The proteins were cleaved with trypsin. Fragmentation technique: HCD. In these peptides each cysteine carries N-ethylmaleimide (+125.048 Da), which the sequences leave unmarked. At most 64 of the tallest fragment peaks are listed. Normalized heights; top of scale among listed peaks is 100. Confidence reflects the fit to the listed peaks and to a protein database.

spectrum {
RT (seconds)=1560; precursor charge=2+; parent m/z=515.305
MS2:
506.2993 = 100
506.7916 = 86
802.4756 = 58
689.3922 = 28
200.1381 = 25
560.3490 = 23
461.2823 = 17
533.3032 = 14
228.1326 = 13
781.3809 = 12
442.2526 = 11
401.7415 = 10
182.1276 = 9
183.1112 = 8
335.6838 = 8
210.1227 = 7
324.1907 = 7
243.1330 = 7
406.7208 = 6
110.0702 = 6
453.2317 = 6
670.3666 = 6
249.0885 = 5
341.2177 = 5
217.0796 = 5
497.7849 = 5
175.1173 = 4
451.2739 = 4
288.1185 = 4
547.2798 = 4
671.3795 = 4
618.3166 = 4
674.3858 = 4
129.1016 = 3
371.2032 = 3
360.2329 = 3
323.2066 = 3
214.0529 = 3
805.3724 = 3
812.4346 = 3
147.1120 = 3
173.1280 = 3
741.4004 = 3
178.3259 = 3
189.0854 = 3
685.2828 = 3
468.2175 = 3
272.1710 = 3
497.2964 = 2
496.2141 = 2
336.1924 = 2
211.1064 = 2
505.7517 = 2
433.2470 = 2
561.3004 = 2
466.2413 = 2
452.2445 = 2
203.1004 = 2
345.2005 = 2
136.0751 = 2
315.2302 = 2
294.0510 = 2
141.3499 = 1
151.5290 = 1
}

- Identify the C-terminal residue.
  Lysine [K].

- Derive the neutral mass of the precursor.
  The neutral mass is 1028.595 Da, from (m/z − 1.00728) × 2.

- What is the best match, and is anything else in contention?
  1) QVLEVTGRK, probability 0.99

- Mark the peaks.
  y1-H2O 129.10
y1 147.11
a2 200.14
b2-H2O 210.12
b2-NH3 211.11
b2 228.13
internal LE 243.13
b3-H2O 323.21
b3-NH3 324.19
y6-H2O 2+ 336.19
b3 341.22
y6 2+ 345.20
y3 360.23
y7 2+ 401.74
b8-H2O 2+ 433.25
b8 2+ 442.25
y8 2+ 451.27
b4-H2O 452.24
b4-NH3 453.23
y4 461.28
parent-H2O 2+ 506.30
parent-NH3 2+ 506.79
y5 560.35
y6-H2O 671.38
y6 689.39
y7 802.48

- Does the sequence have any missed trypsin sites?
  1, located after R8.